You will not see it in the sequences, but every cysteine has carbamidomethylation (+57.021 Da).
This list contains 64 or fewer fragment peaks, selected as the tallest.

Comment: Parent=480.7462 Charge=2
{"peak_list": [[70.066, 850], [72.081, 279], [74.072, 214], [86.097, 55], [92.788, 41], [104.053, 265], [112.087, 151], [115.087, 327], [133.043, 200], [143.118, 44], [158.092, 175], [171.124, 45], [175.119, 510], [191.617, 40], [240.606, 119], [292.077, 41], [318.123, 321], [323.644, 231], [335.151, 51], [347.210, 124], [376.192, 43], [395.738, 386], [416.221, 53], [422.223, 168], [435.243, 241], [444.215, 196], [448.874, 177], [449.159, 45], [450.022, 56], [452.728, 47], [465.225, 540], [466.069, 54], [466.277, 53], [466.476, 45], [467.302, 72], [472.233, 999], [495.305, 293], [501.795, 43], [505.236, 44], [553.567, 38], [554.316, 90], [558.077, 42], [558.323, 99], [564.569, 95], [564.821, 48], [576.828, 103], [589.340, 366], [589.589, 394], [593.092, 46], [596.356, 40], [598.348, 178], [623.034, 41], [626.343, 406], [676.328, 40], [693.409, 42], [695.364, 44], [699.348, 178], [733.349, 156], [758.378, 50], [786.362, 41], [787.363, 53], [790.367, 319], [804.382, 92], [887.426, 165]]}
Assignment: R(me)GGPLMCR (0.99)
PTMs: methylation on R1; Molecular formula: C38H69N15O10S2; Mass error: -1.5 ppm; Intensity explained: 47%; Backbone bonds with an ion: 7 of 7; From protein: RNA-binding protein 33 (RBM33, Q96EV2); Residues: 279-286; Order not fixed by the main ion series: none
Ion assignments: 175.119: y1, 335.151: y2, 676.328: y5, 733.349: y6, 790.367: y7, 191.617: b4 2+, 495.305: b5, 626.343: b6, 158.092: y1-NH3, 318.123: y2-NH3, 449.159: y3-NH3, 598.348: a6, 472.233: prec-NH3 2+, 292.077: int MC, 70.066: imm P, 86.097: imm L/I, 104.053: imm M, 112.087: imm R-NH3, 133.043: imm C(cam)

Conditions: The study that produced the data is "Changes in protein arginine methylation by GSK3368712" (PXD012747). The sample was prepared from Homo sapiens. Protein digestion was performed with trypsin. Precursor fragmentation: HCD.